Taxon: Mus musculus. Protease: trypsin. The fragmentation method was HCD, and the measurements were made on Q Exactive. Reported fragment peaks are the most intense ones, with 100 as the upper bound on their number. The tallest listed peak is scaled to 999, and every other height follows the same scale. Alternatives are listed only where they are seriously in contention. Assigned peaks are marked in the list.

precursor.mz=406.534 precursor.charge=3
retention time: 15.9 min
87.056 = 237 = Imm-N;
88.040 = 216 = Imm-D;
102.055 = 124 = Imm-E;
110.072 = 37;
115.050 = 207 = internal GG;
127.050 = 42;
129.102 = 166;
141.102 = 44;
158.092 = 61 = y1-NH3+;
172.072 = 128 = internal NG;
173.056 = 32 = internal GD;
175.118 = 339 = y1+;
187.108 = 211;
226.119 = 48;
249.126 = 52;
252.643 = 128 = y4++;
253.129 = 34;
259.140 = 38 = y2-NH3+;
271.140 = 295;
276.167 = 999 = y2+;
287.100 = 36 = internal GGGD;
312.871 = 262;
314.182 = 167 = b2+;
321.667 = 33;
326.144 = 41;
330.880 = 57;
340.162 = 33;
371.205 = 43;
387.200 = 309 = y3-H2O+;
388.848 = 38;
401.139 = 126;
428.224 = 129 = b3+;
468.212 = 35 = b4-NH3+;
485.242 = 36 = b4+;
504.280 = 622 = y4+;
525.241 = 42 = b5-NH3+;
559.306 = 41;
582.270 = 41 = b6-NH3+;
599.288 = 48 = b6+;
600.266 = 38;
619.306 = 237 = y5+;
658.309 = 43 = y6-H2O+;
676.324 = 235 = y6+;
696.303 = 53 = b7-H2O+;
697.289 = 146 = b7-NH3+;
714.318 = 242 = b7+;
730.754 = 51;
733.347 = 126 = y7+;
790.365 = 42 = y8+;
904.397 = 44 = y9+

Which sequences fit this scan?
- AK(+114.04)NGGGDVETR [firm]

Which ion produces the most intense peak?
The ion y2+ gives the peak at m/z 276.167; it corresponds to the last 2 residues (TR), charge 1+.

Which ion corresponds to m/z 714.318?
Identity of m/z 714.318: b7+ - the first 7 residues (AKNGGGD), charge 1+.

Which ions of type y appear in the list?
y1, y2, y4, y5, y6, y7, y8 and y9.

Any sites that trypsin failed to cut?
Missed cleavages: none.